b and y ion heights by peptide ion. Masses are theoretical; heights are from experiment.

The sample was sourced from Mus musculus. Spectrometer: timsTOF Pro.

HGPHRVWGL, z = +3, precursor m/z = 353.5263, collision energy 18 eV
<peaks>
342.6881 <20> [b6(2+)]
375.2027 <2> [y3]
432.7456 <15> [y7(2+)]
435.7277 <52> [b7(2+)]
461.2563 <18> [y8(2+)]
464.2385 <100> [b8(2+)]
585.3004 <5> [b5]
630.3722 <19> [y5]
684.3688 <3> [b6]
767.4311 <9> [y6]
</peaks>

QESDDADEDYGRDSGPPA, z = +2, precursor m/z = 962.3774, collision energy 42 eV
<peaks>
341.1819 <63> [y4]
345.1405 <65> [b3]
460.1674 <100> [b4]
575.1943 <63> [b5]
646.2314 <80> [b6]
699.3420 <25> [y7]
756.3635 <87> [y8]
761.2584 <76> [b7]
890.3010 <84> [b8]
919.4268 <12> [y9]
1005.3279 <85> [b9]
1034.4537 <60> [y10]
</peaks>

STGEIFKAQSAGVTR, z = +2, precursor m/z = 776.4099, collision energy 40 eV
<peaks>
375.1510 <70> [b4]
432.2565 <51> [y4]
488.2351 <67> [b5]
503.2936 <28> [y5]
590.3256 <47> [y6]
635.3035 <67> [b6]
718.3842 <66> [y7]
763.3985 <38> [b7]
789.4213 <100> [y8]
834.4356 <51> [b8]
917.5163 <64> [y9]
1049.5262 <32> [b10]
1064.5847 <19> [y10]
</peaks>

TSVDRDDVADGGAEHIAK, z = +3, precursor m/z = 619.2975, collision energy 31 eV
<peaks>
331.2340 <26> [y3]
391.7114 <65> [y8(2+)]
395.1723 <56> [b7(2+)]
449.2249 <41> [y9(2+)]
468.2929 <40> [y4]
484.7434 <100> [y10(2+)]
534.2776 <67> [y11(2+)]
537.7385 <34> [b10(2+)]
566.2493 <32> [b11(2+)]
594.7600 <34> [b12(2+)]
597.3355 <31> [y5]
668.3726 <42> [y6]
674.3104 <26> [b6]
725.3940 <59> [y7]
763.3293 <45> [b15(2+)]
782.4155 <64> [y8]
784.8686 <35> [y15(2+)]
789.3373 <92> [b7]
834.4028 <37> [y16(2+)]
855.3899 <46> [b17(2+)]
877.9188 <17> [y17(2+)]
888.4058 <51> [b8]
897.4424 <44> [y9]
959.4429 <45> [b9]
968.4796 <39> [y10]
1067.5480 <32> [y11]
1074.4698 <27> [b10]
</peaks>

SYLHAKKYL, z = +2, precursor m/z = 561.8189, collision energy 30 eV
<peaks>
295.1652 <100> [y2]
423.2602 <45> [y3]
501.2456 <8> [b4]
551.3552 <39> [y4]
572.2827 <69> [b5]
622.3923 <39> [y5]
700.3777 <72> [b6]
759.4512 <52> [y6]
828.4727 <66> [b7]
872.5353 <37> [y7]
991.5359 <8> [b8]
</peaks>

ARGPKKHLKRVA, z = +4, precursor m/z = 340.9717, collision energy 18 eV
<peaks>
382.2197 <16> [b4]
473.3195 <83> [y4]
490.3298 <67> [y8(2+)]
510.3147 <52> [b5]
586.4035 <34> [y5]
638.4097 <100> [b6]
</peaks>

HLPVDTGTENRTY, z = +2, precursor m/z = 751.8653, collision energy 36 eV
<peaks>
439.2299 <9> [y3]
447.2714 <38> [b4]
553.2729 <9> [y4]
562.2984 <41> [b5]
682.3155 <100> [y5]
720.3675 <70> [b7]
783.3632 <56> [y6]
840.3846 <35> [y7]
941.4323 <74> [y8]
1056.4592 <60> [y9]
1064.5007 <30> [b10]
</peaks>

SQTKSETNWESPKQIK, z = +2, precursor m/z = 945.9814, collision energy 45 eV
<peaks>
388.2554 <27> [y3]
516.3504 <33> [y4]
532.2725 <77> [b5]
613.4032 <100> [y5]
661.3151 <38> [b6]
700.4352 <71> [y6]
829.4778 <67> [y7]
1062.4851 <14> [b9]
</peaks>

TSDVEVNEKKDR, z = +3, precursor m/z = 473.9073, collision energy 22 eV
<peaks>
304.1139 <21> [b3]
395.2143 <31> [y6(2+)]
403.1823 <25> [b4]
444.7485 <34> [y7(2+)]
509.2698 <35> [y8(2+)]
532.2249 <25> [b5]
546.3358 <8> [y4]
558.8040 <24> [y9(2+)]
616.3175 <100> [y10(2+)]
631.2933 <36> [b6]
659.8335 <91> [y11(2+)]
675.3784 <22> [y5]
789.4213 <18> [y6]
888.4897 <8> [y7]
1017.5323 <8> [y8]
</peaks>

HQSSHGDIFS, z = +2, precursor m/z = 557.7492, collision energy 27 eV
<peaks>
440.1888 <54> [b4]
577.2477 <52> [b5]
675.3097 <59> [y6]
749.2961 <80> [b7]
849.3737 <47> [y8]
862.3802 <100> [b8]
977.4323 <71> [y9]
1009.4486 <25> [b9]
</peaks>

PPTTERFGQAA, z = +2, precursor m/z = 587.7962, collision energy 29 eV
<peaks>
493.2405 <79> [y5]
526.2507 <49> [b5]
649.3416 <10> [y6]
682.3519 <34> [b6]
778.3842 <46> [y7]
879.4319 <65> [y8]
980.4796 <100> [y9]
1077.5323 <65> [y10]
</peaks>

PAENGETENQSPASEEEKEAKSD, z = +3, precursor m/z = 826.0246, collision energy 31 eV
<peaks>
349.1718 <83> [y3]
412.1827 <94> [b4]
420.2089 <91> [y4]
576.2568 <80> [y10(2+)]
598.2467 <79> [b6]
660.3017 <77> [y12(2+)]
703.8177 <100> [y13(2+)]
828.3370 <43> [b8]
1089.9670 <95> [y20(2+)]
</peaks>

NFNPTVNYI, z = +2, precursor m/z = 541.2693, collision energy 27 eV
<peaks>
295.1652 <100> [y2]
376.1615 <73> [b3]
409.2082 <93> [y3]
508.2766 <31> [y4]
574.2620 <73> [b5]
673.3304 <63> [b6]
706.3770 <32> [y6]
787.3734 <83> [b7]
820.4199 <42> [y7]
950.4366 <58> [b8]
</peaks>